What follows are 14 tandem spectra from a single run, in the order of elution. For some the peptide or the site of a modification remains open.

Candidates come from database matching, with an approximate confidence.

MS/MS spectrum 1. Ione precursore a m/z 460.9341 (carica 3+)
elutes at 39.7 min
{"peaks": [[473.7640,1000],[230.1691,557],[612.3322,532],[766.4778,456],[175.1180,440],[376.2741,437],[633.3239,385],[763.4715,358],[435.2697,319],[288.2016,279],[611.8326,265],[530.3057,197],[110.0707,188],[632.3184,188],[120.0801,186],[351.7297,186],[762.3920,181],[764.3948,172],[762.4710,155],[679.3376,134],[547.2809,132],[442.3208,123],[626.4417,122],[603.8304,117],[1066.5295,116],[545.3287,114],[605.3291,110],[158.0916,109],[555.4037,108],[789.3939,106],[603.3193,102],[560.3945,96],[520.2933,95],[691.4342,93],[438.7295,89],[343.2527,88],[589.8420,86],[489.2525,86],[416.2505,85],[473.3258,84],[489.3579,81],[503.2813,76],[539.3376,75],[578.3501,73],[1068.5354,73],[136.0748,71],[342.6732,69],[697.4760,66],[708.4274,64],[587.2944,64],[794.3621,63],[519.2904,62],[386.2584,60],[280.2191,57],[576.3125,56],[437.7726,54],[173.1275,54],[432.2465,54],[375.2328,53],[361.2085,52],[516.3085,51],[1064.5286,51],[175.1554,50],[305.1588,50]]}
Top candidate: unidentified

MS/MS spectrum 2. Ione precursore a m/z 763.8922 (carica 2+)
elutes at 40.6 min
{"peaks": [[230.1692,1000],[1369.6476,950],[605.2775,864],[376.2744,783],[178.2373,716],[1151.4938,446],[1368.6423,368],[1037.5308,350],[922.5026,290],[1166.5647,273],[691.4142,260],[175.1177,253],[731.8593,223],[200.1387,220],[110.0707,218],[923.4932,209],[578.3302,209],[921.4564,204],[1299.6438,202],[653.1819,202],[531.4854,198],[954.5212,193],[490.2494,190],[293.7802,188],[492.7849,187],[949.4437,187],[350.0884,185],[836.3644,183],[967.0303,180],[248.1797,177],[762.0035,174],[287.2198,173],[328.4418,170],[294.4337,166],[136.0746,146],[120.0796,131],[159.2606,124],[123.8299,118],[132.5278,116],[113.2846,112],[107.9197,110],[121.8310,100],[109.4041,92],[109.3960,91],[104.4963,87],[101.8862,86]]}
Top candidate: not identified

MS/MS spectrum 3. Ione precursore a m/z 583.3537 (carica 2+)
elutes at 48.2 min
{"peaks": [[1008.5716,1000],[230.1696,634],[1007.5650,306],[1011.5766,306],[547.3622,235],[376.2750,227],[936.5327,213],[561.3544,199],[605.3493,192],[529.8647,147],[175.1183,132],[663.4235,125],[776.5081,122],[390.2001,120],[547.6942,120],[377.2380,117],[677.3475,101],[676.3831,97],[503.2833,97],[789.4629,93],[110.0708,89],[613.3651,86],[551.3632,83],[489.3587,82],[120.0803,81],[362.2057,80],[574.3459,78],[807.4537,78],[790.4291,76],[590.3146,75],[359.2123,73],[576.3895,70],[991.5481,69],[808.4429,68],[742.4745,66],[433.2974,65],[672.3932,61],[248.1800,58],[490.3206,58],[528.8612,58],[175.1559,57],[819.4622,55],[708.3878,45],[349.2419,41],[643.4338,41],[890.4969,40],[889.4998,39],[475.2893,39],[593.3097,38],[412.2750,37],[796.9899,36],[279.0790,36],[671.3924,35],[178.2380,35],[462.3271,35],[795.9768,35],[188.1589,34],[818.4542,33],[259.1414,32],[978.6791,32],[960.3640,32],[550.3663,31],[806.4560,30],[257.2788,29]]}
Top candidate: no confident match

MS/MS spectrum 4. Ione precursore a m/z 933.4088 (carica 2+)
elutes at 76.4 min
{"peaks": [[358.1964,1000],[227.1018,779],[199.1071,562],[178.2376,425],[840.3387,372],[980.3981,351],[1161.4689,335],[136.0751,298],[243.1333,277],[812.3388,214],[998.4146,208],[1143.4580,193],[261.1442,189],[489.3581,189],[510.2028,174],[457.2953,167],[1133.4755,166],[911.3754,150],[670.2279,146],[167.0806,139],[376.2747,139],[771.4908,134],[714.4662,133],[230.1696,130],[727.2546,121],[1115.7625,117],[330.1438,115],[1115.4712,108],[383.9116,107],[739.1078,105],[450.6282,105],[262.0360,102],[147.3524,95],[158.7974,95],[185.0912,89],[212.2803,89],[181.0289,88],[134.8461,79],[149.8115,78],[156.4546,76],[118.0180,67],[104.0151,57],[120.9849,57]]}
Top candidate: unidentified

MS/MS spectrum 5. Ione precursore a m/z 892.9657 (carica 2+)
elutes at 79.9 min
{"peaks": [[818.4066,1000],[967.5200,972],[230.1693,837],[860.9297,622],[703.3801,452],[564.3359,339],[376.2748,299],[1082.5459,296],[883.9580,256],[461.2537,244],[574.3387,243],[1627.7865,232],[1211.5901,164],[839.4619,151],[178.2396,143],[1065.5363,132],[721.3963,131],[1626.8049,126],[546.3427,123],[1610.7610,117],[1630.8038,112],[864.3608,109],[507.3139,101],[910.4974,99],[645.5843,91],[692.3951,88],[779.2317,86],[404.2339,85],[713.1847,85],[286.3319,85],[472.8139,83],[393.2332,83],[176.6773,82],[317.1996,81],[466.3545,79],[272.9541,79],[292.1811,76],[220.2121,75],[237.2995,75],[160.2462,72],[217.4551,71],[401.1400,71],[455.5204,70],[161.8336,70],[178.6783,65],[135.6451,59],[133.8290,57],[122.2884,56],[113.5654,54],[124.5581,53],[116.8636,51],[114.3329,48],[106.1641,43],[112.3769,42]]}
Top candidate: unassigned

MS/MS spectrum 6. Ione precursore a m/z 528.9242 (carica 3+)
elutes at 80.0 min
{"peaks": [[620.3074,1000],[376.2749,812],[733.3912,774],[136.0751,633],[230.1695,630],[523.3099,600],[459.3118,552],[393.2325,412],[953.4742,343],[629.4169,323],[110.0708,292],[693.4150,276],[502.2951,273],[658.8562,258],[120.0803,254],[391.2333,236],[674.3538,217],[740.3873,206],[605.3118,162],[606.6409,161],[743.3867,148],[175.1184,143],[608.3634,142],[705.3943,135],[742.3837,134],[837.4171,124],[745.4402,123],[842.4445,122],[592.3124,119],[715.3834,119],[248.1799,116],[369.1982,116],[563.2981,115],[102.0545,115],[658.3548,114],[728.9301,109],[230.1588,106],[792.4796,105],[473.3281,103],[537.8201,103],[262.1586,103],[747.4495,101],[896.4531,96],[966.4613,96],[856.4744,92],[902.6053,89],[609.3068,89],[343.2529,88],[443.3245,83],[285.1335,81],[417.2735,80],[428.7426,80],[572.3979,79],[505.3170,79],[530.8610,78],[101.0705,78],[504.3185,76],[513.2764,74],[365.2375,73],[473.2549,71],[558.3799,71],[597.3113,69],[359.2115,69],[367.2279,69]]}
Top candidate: unidentified

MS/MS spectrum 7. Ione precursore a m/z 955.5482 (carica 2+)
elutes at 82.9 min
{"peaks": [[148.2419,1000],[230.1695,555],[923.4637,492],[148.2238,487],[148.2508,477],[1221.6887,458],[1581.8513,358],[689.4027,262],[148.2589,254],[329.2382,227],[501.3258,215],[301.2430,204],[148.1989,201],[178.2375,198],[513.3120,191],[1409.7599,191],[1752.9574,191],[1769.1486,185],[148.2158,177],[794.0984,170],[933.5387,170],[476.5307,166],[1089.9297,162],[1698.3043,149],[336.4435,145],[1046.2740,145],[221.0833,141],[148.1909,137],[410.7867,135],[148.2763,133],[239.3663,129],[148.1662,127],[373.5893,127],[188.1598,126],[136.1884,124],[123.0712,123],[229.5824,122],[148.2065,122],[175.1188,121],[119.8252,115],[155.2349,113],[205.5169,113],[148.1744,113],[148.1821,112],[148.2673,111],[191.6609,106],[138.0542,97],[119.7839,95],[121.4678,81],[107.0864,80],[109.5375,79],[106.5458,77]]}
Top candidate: [+229.1629]-VTASTPTAQTPIPLQR
ID confidence: 0.90
Cleavages seen: 5 of 15
Labelled peaks: y1+ 175.1188 | y4+ 513.3120 | y11+ 1221.6887 | y13+ 1409.7599 | y15+ 1581.8513 | b1+ 329.2382 | b3+ 501.3258 | b5+ 689.4027 | a1+ 301.2430 | intact tag 230.1695

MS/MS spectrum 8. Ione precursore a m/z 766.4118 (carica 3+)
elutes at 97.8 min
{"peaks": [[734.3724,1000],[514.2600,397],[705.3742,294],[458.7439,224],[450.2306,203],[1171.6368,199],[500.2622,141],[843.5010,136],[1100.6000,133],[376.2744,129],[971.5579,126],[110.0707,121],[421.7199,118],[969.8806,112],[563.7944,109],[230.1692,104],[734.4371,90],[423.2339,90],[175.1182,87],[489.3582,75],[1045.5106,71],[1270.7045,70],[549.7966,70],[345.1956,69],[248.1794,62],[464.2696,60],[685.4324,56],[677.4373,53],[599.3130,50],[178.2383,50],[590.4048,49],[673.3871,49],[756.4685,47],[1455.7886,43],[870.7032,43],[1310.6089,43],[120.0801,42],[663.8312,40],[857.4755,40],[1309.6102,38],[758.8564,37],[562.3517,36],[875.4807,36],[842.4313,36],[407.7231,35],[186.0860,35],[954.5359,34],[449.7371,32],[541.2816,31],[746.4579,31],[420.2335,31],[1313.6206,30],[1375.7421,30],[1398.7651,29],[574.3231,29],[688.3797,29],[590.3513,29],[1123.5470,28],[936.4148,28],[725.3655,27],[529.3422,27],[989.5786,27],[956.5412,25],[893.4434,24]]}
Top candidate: no confident match

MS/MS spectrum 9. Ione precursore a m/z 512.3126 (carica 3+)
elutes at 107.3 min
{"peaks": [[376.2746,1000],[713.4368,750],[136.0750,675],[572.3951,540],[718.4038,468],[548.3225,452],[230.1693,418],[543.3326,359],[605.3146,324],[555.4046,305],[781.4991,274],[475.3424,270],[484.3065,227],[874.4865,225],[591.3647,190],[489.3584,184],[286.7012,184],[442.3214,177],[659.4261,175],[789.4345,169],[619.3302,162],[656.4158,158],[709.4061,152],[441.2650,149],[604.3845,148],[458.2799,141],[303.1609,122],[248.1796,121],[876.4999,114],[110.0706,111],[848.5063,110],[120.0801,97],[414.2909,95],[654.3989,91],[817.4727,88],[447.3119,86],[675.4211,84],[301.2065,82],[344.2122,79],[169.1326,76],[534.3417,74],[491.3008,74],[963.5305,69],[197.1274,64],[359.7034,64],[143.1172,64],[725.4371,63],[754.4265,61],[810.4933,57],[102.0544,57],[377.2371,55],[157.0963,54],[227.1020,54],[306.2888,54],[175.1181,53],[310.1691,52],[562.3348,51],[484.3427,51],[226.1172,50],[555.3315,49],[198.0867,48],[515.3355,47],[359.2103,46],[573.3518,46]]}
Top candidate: [+229.1629]-AIELGYSPVK[+229.1629]
ID confidence: 0.99
Cleavages seen: 9 of 9
Labelled peaks: y1+ 376.2746 | y2+ 475.3424 | y3+ 572.3951 | y3++ 286.7012 | y4+ 659.4261 | b1+ 301.2065 | b2+ 414.2909 | b3+ 543.3326 | b4+ 656.4158 | b5+ 713.4368 | b6+ 876.4999 | b7+ 963.5305 | a3+ 515.3355 | a6+ 848.5063 | int(PV-CO) 169.1326 | int(PV) 197.1274 | Imm-E 102.0544 | Imm-Y 136.0750 | intact tag 230.1693
Further peaks fit a co-eluting peptide: [+229.1629]-M[+15.9949]LEVAAADIK[+229.1629]/3 at m/z 512.30, with y2+ 489.3584 | y3+ 604.3845 | b3+ 619.3302 | y4+ 675.4211 | b4+ 718.4038 | b5+ 789.4345

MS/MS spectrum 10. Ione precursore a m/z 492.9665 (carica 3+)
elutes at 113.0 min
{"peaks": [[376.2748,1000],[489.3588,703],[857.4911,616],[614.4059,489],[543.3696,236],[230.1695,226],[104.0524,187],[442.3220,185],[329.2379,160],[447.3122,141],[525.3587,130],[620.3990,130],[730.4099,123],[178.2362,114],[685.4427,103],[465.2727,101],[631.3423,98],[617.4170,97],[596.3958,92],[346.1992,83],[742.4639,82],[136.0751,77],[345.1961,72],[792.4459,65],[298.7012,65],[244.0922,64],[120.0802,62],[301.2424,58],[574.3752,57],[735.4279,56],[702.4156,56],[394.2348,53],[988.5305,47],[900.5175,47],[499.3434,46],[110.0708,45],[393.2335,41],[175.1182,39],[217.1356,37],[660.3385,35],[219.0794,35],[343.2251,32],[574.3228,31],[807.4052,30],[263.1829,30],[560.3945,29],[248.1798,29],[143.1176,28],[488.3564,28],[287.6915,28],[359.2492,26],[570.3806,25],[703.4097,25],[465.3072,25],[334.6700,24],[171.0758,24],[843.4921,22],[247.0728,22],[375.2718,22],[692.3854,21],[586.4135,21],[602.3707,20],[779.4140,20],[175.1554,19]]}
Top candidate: [+229.1629]-VLQEMASLK[+229.1629]
ID confidence: 0.75
Labelled peaks: y1+ 376.2748 | y2+ 489.3588 | b1+ 329.2379 | b2+ 442.3220 | b3+ 570.3806 | b7+ 988.5305 | y1-NH3+ 359.2492 | a1+ 301.2424 | Imm-M 104.0524 | intact tag 230.1695

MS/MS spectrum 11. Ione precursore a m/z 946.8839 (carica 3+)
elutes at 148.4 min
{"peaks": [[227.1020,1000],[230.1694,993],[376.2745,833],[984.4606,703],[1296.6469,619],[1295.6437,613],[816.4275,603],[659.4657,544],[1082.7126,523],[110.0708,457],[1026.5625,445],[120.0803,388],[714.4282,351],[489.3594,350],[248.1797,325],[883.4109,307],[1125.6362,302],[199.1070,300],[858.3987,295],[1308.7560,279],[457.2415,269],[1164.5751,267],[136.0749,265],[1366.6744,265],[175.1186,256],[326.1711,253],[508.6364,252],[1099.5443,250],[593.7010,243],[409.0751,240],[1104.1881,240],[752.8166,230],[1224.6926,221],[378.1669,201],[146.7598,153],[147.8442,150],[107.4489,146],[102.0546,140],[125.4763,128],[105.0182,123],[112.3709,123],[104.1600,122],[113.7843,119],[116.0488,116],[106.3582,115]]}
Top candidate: [+42.0106]-ASEEK[+229.1629]PLVVVTC[+57.0215]TAPVNIAVIK[+229.1629]
ID confidence: 0.90
Cleavages seen: 9 of 21
Labelled peaks: y1+ 376.2745 | y2+ 489.3594 | y4+ 659.4657 | y8+ 1082.7126 | b5+ 816.4275 | b6++ 457.2415 | b7+ 1026.5625 | b8+ 1125.6362 | b9+ 1224.6926 | Imm-E 102.0546 | intact tag 230.1694

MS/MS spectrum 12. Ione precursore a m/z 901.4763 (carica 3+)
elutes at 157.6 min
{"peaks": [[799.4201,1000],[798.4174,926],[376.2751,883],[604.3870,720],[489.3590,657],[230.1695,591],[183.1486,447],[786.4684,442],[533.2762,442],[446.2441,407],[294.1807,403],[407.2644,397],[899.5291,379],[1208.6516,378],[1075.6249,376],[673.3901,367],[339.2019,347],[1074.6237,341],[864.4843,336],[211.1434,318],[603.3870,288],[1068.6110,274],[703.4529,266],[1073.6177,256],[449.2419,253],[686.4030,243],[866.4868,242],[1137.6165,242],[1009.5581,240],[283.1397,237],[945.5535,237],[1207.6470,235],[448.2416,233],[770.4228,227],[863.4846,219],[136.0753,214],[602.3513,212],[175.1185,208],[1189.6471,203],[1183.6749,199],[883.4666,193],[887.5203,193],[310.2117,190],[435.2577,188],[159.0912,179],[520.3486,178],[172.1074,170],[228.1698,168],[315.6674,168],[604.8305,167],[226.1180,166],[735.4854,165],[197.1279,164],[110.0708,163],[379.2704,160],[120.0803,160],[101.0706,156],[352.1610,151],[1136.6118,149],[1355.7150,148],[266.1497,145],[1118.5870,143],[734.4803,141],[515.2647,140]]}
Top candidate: [+229.1629]-C[+57.0215]LVALTAC[+57.0215]AASGDGNILALAVDAAR
ID confidence: 0.90
Cleavages seen: 10 of 24
Labelled peaks: y1+ 175.1185 | y5++ 266.1497 | y9+ 899.5291 | y12+ 1183.6749 | y14+ 1355.7150 | b3+ 602.3513 | b4+ 673.3901 | b5+ 786.4684 | b6+ 887.5203 | b8+ 1118.5870 | intact tag 230.1695

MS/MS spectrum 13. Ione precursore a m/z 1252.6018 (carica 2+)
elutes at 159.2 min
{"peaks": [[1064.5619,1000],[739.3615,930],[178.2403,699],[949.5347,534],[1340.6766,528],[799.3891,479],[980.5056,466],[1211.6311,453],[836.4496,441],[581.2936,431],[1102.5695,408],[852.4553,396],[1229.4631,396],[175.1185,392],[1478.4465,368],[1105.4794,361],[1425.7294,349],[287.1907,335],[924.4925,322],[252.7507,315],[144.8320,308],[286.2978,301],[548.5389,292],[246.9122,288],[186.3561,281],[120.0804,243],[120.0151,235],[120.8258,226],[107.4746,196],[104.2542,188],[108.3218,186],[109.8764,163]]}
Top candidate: [+229.1629]-GMYSALAGFC[+57.0215]DIGESLEEAVR
ID confidence: 0.90
Cleavages seen: 6 of 20
Labelled peaks: y1+ 175.1185 | y10+ 1102.5695 | b1+ 287.1907 | b3+ 581.2936 | b5+ 739.3615 | b8+ 980.5056 | Imm-F 120.0804

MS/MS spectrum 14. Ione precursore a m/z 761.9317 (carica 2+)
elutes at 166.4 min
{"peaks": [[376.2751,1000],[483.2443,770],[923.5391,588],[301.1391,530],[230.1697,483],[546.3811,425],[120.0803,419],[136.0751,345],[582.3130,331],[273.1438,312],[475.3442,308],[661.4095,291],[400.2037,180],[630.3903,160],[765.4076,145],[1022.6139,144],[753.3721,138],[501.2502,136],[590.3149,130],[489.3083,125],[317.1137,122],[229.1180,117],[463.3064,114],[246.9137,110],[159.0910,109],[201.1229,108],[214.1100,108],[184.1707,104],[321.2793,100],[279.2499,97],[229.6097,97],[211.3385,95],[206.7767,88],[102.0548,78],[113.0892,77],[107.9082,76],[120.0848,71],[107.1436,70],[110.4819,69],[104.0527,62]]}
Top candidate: not identified

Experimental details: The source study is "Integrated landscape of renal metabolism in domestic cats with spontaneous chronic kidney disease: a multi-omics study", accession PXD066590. Sample organism: Felis catus. Sample conditions: material: kidney cortex. Enzyme used for proteolysis: trypsin. Source instrument: Orbitrap Fusion Lumos.